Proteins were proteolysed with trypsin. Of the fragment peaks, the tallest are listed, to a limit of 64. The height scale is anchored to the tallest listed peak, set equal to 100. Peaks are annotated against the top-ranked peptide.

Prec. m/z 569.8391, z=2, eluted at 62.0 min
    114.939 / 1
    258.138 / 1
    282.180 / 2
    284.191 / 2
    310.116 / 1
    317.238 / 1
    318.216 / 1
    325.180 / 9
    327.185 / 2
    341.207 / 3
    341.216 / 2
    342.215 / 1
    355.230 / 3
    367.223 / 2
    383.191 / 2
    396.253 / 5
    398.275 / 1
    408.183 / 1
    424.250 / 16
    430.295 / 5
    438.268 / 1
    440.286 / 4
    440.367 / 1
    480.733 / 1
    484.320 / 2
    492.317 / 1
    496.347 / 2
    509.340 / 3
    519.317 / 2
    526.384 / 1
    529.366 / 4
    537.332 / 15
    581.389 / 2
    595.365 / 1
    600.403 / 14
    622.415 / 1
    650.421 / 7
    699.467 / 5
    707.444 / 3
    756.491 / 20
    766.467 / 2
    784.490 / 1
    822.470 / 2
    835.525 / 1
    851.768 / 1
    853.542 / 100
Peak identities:
430.295  y4
529.366  y5
600.403  y6
699.467  y7
756.491  y8
853.542  y9
383.191  b4
822.470  b9
258.138  a3
424.250  int. PGVAV
537.332  int. PGVAVI
Peptide call: GDIPGVAVILGK [99%]
PTMs: none
Formula: C52H91N13O15
Monoisotopic mass: 1137.6758 Da
Share of listed intensity explained: 71%
Backbone bonds with an ion: 7 of 11
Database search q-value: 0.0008
Observed mass: 1137.664 Da